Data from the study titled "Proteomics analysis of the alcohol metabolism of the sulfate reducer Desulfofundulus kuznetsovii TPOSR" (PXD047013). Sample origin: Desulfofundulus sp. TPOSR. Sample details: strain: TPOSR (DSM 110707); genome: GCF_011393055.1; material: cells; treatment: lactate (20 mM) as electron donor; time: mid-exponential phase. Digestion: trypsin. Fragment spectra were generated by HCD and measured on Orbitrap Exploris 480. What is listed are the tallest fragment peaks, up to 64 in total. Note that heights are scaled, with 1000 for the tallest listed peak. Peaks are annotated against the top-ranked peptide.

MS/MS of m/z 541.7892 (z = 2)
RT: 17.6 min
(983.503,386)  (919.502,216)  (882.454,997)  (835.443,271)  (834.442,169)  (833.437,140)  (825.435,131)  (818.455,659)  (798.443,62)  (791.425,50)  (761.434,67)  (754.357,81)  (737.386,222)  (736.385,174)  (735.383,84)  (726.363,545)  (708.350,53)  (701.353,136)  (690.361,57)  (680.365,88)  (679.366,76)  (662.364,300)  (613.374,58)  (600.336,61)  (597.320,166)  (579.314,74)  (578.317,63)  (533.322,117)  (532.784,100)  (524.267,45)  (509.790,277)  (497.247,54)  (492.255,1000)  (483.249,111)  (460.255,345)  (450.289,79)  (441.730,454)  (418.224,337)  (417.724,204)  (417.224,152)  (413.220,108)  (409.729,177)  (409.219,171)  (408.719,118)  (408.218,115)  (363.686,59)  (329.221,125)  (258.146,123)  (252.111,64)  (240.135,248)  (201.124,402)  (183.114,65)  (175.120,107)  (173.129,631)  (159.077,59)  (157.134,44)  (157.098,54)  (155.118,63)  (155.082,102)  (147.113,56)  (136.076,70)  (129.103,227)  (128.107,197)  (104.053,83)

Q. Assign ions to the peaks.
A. 147.113 y1 +K | 450.289 y3 +FR | 597.320 y4 +M(ox) | 726.363 y5 +E | 363.686 y5(2+) | 825.435 y6 +V | 413.220 y6(2+) | 882.454 y7 +G | 441.730 y7(2+) | 983.503 y8 +T | 492.255 y8(2+) | 201.124 b2 +VT | 258.146 b3 +G | 129.103 y1-H2O | 533.322 y4-CH4SO | 579.314 y4-H2O | 662.364 y5-CH4SO | 708.350 y5-H2O | 761.434 y6-CH4SO | 818.455 y7-CH4SO | 409.729 y7-CH4SO(2+) | 919.502 y8-CH4SO | 460.255 y8-CH4SO(2+) | 483.249 y8-H2O(2+) | 183.114 b2-H2O | 240.135 b3-H2O | 173.129 a2 | 509.790 parent-CH4SO(2+) | 532.784 parent-H2O(2+) | 157.098 internal GV | 159.077 internal TG | 104.053 imm M

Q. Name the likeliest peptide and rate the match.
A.
- VTGVEM(ox)FRK (confidence 0.99)

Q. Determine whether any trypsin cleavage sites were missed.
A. 1 in total, after R8.